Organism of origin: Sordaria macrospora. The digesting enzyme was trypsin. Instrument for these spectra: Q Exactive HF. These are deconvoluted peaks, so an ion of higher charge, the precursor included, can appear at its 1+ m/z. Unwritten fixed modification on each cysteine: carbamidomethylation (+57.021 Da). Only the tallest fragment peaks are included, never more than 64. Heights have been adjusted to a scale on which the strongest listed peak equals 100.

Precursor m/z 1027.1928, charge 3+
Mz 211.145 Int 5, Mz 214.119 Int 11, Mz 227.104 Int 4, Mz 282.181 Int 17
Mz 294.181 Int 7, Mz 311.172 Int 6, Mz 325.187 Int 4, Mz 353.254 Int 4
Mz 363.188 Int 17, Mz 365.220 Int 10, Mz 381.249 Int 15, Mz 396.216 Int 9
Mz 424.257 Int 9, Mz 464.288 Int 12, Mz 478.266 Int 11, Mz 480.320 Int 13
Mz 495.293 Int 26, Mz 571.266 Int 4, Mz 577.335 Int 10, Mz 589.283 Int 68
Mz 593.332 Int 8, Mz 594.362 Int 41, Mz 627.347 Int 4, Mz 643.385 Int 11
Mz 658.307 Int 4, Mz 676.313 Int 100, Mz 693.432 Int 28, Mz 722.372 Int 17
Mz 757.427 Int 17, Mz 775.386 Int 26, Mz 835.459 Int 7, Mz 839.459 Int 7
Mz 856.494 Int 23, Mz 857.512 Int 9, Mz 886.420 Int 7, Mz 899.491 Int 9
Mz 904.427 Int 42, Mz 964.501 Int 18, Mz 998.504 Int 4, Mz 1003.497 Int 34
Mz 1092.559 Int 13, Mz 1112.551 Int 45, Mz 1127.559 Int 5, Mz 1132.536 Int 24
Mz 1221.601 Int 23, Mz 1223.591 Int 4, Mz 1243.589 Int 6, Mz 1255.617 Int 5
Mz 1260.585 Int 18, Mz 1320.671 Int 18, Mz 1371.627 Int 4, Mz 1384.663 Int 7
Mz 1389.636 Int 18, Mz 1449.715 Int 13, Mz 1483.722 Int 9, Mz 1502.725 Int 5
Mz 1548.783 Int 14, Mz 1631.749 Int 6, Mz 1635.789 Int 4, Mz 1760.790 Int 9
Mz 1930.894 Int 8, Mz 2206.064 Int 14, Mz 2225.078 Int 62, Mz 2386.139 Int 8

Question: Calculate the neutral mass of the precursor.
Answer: (m/z − 1.00728) × 3 = 3078.557 Da.

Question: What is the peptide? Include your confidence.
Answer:
1) VNPIAVVYPPVAVEELEQEVEVSPESEK 99%

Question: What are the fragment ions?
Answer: y3+ = 363.188 | y5+ = 589.283 | y6+ = 676.313 | y7+ = 775.386 | y8+ = 904.427 | y9+ = 1003.497 | y10+ = 1132.536 | y11+ = 1260.585 | y12+ = 1389.636 | y13+ = 1502.725 | y14+ = 1631.749 | y15+ = 1760.790 | y17+ = 1930.894 | y20++ = 1112.551 | b2+ = 214.119 | b3+ = 311.172 | b4+ = 424.257 | b5+ = 495.293 | b6+ = 594.362 | b7+ = 693.432 | b8+ = 856.494 | y5-H2O+ = 571.266 | y6-H2O+ = 658.307 | y8-H2O+ = 886.420 | y12-H2O+ = 1371.627 | y20-H2O+ = 2206.064 | b5-NH3+ = 478.266 | b6-NH3+ = 577.335 | b8-NH3+ = 839.459 | int. PI = 211.145 | int. PE = 227.104 | int. PIA = 282.181 | int. PPV = 294.181 | int. NPI = 325.187 | int. PPVA = 365.220 | int. PIAV = 381.249 | int. PPVAV = 464.288 | int. PIAVV = 480.320 | int. PPVAVE = 593.332 | int. PIAVVY = 643.385

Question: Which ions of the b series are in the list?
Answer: b2, b3, b4, b5, b6, b7 and b8.

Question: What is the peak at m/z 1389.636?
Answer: The peak at m/z 1389.636 is the ion y12+, which here means the last 12 residues (EQEVEVSPESEK), charge 1+.

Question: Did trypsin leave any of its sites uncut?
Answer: Zero.